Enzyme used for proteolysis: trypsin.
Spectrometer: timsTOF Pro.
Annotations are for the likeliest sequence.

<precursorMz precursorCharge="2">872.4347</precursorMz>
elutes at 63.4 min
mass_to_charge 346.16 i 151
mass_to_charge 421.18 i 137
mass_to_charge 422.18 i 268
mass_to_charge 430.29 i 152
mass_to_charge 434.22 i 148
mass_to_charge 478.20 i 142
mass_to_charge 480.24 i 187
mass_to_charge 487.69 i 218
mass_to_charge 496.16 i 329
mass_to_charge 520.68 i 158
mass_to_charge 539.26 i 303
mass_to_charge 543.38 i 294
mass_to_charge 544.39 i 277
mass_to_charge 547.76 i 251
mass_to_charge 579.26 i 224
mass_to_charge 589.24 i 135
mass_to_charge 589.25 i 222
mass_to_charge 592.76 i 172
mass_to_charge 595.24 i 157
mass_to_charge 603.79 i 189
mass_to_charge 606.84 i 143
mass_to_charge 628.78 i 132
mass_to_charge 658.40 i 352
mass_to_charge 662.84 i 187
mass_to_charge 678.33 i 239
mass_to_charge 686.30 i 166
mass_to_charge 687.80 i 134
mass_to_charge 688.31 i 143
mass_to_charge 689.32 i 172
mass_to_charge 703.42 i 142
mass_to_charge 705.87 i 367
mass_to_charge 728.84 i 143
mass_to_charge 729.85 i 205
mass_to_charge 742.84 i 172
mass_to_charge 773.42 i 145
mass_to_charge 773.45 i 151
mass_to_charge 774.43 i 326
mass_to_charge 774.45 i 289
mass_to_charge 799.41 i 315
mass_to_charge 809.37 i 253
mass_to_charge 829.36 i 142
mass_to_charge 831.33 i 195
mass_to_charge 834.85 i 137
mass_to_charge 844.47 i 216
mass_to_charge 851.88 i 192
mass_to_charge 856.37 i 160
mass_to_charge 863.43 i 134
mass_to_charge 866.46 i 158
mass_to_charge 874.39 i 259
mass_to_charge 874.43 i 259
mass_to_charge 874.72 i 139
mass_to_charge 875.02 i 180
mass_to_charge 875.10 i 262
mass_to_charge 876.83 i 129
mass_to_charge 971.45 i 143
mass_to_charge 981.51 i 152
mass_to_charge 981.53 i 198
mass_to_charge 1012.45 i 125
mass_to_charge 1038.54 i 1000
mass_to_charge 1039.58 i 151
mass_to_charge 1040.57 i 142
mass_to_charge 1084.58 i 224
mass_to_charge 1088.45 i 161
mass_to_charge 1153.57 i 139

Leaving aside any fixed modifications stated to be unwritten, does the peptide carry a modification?
Yes. The peptide carries the following: deamidation on N9.

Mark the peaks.
  430.29 y4
  543.38 y5 +I
  658.40 y6 +D
  773.45 y7 +N[+0.9840]
  844.47 y8 +A
  981.53 y9 +H
  1038.54 y10 +G
  705.87 y13^2 +SWV
  421.18 b3 +FWS
  971.45 b8
  686.30 b12^2
  742.84 b13^2 +L
  799.41 b14^2 +L
  589.25 b4-18
  688.31 b5-18
  863.43 precursor-18^2

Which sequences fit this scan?
FWSWVGHAN[+0.9840]DIGLLK
Confidence: high, 98%

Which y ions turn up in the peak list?
y4, y5, y6, y7, y8, y9, y10 and y13.

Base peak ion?
m/z 1038.54 corresponds to y10, i.e. the last 10 residues (GHANDIGLLK), charge 1+.

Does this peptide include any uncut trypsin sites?
None were missed.

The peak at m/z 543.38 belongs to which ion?
The ion y5 accounts for m/z 543.38: the last 5 residues (IGLLK), charge 1+.